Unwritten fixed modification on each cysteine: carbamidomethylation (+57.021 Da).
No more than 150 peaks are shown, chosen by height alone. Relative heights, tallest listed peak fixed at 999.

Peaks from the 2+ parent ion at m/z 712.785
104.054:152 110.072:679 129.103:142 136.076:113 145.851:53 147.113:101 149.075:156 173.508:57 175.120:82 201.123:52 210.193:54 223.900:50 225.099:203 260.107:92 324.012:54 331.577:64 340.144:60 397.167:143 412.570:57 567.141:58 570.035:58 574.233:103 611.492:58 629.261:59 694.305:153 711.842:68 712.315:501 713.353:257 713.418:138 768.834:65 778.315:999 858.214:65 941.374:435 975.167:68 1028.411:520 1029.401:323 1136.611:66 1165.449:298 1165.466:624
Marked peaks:
175.120	y1 +R
778.315	y5
941.374	y6 +Y
1028.411	y7 +S
1165.466	y8 +H
260.107	b2 +MQ
397.167	b3 +H
574.233	y8-H2O 2+
225.099	int HS
104.054	M immonium
110.072	H immonium
136.076	Y immonium
Call: MQHSYPCCWR
How sure: 0.99
Lower-ranked matches: none in contention
Modified residues: only the fixed ones; Share of listed intensity explained: 57%; Bonds covered: 5 of 9; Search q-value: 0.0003; Protein's organism: Enterobacter cloacae; Neutral mass: 1423.555 Da

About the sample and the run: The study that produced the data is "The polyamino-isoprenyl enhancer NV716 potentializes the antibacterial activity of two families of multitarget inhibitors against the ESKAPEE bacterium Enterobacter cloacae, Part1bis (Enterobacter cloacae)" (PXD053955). Sampled organism(s): Enterobacter cloacae. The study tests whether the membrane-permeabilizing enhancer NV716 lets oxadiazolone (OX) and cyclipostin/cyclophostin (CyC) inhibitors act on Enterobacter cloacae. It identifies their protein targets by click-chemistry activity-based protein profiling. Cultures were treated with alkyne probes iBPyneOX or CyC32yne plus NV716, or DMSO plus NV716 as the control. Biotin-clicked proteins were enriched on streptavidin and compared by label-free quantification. Recorded for this sample: strain: ATCC 23355; material: cell lysate; extract: streptavidin enrichment of click-labelled proteins. Proteins were cut into peptides with trypsin. Source instrument: Q Exactive Plus. Note that fragments of known charge are reported as if singly charged.